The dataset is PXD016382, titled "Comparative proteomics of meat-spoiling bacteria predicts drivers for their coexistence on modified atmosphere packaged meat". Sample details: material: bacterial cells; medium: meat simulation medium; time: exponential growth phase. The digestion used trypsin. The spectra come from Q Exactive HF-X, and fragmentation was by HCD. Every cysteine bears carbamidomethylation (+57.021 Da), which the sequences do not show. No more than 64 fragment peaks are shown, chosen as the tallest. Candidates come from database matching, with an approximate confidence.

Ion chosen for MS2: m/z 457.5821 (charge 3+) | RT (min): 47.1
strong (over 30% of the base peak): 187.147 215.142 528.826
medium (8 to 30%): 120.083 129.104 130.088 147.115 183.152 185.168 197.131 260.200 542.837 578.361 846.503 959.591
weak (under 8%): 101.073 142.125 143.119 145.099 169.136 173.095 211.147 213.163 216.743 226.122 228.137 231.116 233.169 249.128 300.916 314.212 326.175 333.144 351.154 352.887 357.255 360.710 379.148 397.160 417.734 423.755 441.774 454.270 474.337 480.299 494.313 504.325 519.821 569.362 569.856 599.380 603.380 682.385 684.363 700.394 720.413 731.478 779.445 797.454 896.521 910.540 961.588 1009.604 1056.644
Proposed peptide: EFFLNPEHPIK - moderate, 75% / EFFINPEHPIK - very weak, 15%
The sequence fits with Ile and with Leu.
Assigned peaks (top candidate):
- y1, 147.115
- immonium F, 120.083
- y1-H2O, 129.104
- y2, 260.200
- y1-NH3, 130.088
- y6, 720.413
- y6²⁺, 360.710
- a2, 249.128
- y4, 494.313
- y3, 357.255
- y7²⁺, 417.734